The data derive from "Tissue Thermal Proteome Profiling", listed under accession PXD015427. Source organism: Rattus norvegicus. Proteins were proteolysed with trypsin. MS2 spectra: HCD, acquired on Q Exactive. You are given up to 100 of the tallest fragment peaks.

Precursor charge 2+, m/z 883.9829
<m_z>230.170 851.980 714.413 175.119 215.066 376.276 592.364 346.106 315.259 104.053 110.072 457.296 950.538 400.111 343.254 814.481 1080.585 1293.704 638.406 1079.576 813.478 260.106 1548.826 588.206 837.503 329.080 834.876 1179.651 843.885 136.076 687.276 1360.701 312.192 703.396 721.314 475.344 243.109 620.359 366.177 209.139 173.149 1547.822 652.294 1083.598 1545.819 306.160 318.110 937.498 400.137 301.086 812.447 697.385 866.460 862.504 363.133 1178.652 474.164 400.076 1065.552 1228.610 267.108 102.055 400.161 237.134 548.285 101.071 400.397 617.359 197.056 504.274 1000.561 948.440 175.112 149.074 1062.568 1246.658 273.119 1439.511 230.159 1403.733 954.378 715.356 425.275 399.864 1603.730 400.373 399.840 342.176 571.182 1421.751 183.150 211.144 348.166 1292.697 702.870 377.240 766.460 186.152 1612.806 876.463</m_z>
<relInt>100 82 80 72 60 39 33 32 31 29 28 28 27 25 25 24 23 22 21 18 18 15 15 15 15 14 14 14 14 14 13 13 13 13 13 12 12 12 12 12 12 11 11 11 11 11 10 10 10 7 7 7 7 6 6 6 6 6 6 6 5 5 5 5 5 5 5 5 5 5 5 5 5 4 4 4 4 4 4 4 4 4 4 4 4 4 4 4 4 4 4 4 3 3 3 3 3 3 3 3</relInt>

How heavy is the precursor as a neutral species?
Neutral mass = 2 × (m/z − 1.00728) = 1765.951 Da.

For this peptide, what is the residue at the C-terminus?
Lysine (K)

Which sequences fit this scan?
[+229.1629]-INYM[+15.9949]YAQYVK[+229.1629]
Probability: 99%

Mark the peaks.
y1 (376.276), y2 (475.344), y3 (638.406), y4 (766.460), y5 (837.503), y6 (1000.561), b1 (343.254), b2 (457.296), b3 (620.359), y7-CH4SO (1083.598), y8-CH4SO (1246.658), y9-CH4SO (1360.701), b4-CH4SO (703.396), b5-CH4SO (866.460), b6-CH4SO (937.498), b7-CH4SO (1065.552), b8-CH4SO (1228.610), a1 (315.259), a3 (592.364), parent-CH4SO++ (851.980), imm. Q (101.071), imm. M (104.053), imm. Y (136.076), whole tag (230.170)